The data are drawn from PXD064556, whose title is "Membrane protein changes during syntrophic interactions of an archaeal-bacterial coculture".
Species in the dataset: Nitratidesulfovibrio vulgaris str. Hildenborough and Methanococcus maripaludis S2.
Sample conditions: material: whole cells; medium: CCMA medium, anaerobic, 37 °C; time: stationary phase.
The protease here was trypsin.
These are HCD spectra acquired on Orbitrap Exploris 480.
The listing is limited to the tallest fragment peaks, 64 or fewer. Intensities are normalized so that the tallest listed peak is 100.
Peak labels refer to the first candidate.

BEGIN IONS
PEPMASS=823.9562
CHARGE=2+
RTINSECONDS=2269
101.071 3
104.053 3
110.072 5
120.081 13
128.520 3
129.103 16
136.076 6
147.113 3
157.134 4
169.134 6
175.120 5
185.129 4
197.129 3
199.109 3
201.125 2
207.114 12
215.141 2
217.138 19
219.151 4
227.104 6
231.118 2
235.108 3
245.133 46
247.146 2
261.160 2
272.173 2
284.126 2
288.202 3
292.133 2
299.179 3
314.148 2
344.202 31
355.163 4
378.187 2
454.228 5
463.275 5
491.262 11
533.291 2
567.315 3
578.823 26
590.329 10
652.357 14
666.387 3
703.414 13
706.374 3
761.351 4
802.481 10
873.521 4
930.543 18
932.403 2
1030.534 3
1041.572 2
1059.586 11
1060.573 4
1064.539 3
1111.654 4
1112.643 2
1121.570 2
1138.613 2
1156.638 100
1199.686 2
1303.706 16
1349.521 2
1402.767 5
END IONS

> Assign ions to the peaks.
175.120 y1 +R, 590.329 y6, 703.414 y7 +I, 802.481 y8 +V, 873.521 y9 +A, 930.543 y10 +G, 1059.586 y11 +E, 578.823 y12^2 +P, 1303.706 y13 +F, 652.357 y13^2, 1402.767 y14 +V, 245.133 b2 +LM, 344.202 b3 +V, 1041.572 y11-H2O, 217.138 a2, 199.109 int PE-CO, 219.151 int VF-CO, 227.104 int PE, 231.118 int MV, 247.146 int VF, 284.126 int PEG, 355.163 int PEGA, 378.187 int MVF, 454.228 int PEGAV, 567.315 int PEGAVI, 104.053 imm. M, 120.081 imm. F

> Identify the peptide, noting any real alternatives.
#1 LMVFPEGAVIVGATSR (confidence 99%)